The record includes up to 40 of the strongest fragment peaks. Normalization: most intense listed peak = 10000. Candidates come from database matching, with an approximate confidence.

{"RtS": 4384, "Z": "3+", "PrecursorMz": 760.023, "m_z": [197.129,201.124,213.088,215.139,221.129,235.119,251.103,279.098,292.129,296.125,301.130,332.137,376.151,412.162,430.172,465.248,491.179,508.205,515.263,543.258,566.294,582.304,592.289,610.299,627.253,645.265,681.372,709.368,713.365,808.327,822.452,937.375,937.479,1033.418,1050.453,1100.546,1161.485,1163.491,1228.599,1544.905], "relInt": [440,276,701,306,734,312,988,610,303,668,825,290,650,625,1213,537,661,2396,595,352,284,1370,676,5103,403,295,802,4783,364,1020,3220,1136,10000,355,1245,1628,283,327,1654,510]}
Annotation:
b8: 937.479
b5: 610.299
b6: 709.368
b7: 822.452
y4: 508.205
b10: 1228.599
b9: 1100.546
a5: 582.304
y8: 1050.453
int(EYH): 430.172
y7: 937.375
y6: 808.327
int(YH): 301.130
a6: 681.372
int(PD): 213.088
b5-H2O: 592.289
y2: 296.125
y4-NH3: 491.179
int(PDY): 376.151
int(EYH-H2O): 412.162
y2-NH3: 279.098
int(HVID): 465.248
a2: 197.129
y5-H2O: 627.253
y8-NH3: 1033.418
int(LEYH): 543.258
int(HP): 235.119
int(YQ): 292.129
y5: 645.265
y9-NH3: 1161.485
Proposed sequence: [-17.0265]-QIFTHVIDYQLEYHPDYN (99%)
Mods: cyclisation to pyroglutamate on the N-terminus; Elemental formula: C107H144N24O32; Calculated mass: 2277.0378 Da; Bond coverage: 11 of 17; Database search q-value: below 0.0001; Precursor neutral mass: 2277.047 Da; Residues the ladder does not order: Q1-H5, P15-D16, Y17-N18

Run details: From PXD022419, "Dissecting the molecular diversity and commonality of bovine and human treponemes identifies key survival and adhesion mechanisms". The sample: organism: Treponema phagedenis; material: cell pellet. Protease: trypsin. The instrument was Q Exactive.